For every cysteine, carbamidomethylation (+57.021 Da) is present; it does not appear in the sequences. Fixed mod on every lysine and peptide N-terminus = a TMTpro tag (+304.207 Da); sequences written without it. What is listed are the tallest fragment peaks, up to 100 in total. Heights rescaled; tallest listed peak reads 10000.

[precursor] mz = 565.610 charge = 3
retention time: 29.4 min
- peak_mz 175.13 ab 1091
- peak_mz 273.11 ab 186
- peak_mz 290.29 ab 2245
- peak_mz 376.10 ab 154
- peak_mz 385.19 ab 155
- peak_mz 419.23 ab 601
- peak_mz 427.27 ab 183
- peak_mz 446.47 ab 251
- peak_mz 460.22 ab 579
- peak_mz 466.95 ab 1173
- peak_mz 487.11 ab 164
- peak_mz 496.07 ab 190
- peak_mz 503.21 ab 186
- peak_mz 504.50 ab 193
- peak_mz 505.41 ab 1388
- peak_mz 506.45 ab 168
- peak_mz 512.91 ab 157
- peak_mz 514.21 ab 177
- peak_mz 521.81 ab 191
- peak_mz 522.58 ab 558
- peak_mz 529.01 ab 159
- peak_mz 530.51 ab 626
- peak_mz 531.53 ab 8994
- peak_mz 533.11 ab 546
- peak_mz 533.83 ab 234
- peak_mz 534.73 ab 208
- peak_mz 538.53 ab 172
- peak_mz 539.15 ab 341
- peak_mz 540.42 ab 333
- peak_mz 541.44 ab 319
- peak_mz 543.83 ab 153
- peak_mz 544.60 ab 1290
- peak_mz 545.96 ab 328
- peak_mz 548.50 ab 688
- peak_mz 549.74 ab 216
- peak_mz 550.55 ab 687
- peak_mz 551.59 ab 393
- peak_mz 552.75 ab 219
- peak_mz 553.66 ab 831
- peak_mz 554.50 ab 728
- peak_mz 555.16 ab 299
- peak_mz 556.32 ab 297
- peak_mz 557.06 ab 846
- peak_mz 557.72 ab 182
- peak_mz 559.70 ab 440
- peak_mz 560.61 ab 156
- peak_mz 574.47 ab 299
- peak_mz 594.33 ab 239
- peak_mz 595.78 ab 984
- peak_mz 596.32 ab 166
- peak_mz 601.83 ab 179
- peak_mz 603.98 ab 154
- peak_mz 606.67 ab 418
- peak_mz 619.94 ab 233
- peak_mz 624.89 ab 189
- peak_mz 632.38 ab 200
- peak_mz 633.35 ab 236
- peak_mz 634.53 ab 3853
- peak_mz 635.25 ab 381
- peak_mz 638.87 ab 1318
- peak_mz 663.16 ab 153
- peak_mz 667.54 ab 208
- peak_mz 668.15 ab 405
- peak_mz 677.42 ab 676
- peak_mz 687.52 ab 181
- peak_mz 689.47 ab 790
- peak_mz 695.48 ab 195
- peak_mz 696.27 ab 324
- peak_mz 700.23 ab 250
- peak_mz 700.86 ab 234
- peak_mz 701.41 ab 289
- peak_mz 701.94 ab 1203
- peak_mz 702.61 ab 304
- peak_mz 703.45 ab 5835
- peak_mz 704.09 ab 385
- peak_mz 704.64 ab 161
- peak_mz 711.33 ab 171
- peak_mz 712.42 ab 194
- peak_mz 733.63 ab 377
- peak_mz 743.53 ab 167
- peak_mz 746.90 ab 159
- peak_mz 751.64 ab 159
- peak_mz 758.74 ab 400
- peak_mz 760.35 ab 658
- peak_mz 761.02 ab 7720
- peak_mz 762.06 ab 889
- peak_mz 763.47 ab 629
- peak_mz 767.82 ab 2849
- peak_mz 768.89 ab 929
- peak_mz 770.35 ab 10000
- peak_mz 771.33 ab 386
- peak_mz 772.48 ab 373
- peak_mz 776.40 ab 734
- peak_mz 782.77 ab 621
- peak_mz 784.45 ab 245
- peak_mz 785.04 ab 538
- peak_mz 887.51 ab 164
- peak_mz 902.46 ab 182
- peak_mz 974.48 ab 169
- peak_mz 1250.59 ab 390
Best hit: AEEERVEEEDR (prob. 0.99)
Elemental formula: C62[13C]7H112N18[15N]2O29
Bond coverage: 9 of 10
Measured neutral mass: 1693.808 Da
Order taken from the database: A1-E2
Explained peaks:
y1	175.13
y2	290.29
y3	419.23
y4	548.50
y5	677.42
y6	776.40
y7++	466.95
y8++	531.53
y9++	595.78
b2	505.41
b3	634.53
b4	763.47
b7++	574.47
b8++	638.87
b9++	703.45
b10++	761.02
b2 iso1	506.45

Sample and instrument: Organism of origin: Mus musculus. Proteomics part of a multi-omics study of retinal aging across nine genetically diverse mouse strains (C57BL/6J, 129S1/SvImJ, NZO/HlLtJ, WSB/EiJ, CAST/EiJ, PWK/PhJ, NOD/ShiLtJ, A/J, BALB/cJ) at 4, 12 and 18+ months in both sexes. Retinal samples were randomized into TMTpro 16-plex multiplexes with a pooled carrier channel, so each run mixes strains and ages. Sample details: material: retina; mixed conditions: nine mouse strains at 4, 12 and 18 months, both sexes, plus pooled carrier channel. Proteins were digested with trypsin. Instrument = Orbitrap Eclipse; fragmentation = CID. Low-resolution MS/MS; allow 0.5 m/z on fragment masses.